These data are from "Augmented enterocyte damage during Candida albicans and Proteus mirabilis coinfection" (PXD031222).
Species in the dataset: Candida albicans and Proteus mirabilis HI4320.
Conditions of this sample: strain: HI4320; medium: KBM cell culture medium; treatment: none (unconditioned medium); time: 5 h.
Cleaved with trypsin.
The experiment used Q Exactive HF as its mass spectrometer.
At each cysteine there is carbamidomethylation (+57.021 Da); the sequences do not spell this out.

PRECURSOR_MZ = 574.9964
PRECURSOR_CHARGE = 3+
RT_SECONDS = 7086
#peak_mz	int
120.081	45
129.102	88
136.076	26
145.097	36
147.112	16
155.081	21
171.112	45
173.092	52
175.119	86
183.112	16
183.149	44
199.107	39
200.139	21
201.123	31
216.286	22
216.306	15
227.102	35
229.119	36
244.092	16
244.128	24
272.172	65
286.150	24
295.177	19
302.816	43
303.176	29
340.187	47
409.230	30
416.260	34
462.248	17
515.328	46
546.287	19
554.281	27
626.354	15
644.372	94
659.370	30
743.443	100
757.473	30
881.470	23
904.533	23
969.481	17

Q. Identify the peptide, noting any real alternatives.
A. AKPELVDQVVEVIQR
Conf.: near certain

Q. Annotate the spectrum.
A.
175.119: y1
303.176: y2
416.260: y3
515.328: y4
644.372: y5
743.443: y6
200.139: b2
881.470: b8
286.150: y2-17
626.354: y5-18
183.112: b2-17
340.187: PEL internal
554.281: PELVD internal

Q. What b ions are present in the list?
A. b2 and b8.

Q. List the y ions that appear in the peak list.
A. y1, y2, y3, y4, y5 and y6.